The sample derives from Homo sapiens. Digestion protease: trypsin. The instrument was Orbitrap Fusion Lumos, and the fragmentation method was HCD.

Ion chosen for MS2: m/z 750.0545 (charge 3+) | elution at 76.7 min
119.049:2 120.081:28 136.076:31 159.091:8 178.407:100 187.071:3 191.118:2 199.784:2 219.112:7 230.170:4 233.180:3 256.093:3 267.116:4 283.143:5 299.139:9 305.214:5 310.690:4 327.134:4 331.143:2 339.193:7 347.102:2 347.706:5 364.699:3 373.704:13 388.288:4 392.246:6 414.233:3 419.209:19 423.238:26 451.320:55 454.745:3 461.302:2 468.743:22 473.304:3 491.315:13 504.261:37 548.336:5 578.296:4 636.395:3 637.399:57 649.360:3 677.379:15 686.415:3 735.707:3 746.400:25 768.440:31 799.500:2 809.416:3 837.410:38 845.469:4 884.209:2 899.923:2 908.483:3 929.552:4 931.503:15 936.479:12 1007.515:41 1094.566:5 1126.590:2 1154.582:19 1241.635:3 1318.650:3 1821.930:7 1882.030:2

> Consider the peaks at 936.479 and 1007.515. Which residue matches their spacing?
The difference is 71.036, which corresponds to alanine (A), residue mass 71.037.

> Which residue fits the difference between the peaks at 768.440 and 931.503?
Spacing 163.063 -> tyrosine (Y), residue mass 163.063.

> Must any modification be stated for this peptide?
Yes, this peptide carries a TMTpro tag on the N-terminus, carbamidomethylation on C5 and a TMTpro tag on K13.

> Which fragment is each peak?
451.320 -> y1 +K(+304.21), 637.399 -> y2 +W, 768.440 -> y3 +M, 931.503 -> y4 +Y, 1094.566 -> y5 +Y, 1241.635 -> y6 +F, 392.246 -> b1 +(+304.21)-S, 491.315 -> b2 +V, 548.336 -> b3 +G, 677.379 -> b4 +E, 837.410 -> b5 +C(+57.02), 936.479 -> b6 +V, 1007.515 -> b7 +A, 1154.582 -> b8 +F, 310.690 -> y2-NH3++, 473.304 -> b2-H2O, 809.416 -> a5, 908.483 -> a6, 1126.590 -> a8, 187.071 -> int(GE), 191.118 -> int(AF-CO), 219.112 -> int(AF), 299.139 -> int(YY-CO), 327.134 -> int(YY), 331.143 -> int(C(+57.02)VA), 347.102 -> int(GEC(+57.02)), 120.081 -> immonium F, 136.076 -> immonium Y, 159.091 -> immonium W, 305.214 -> intact tag

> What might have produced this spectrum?
(+304.21)-SVGEC(+57.02)VAFYYMWK(+304.21) (prob. 99%)

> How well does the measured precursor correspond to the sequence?
Taking 750.0524 as the calculated m/z, the error equals +2.8 ppm.

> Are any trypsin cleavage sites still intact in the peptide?
Zero missed sites.

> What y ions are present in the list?
y1, y2, y3, y4, y5 and y6.

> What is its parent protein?
Mesoderm induction early response protein 1 (MIER1, Q8N108), residues 319 to 331.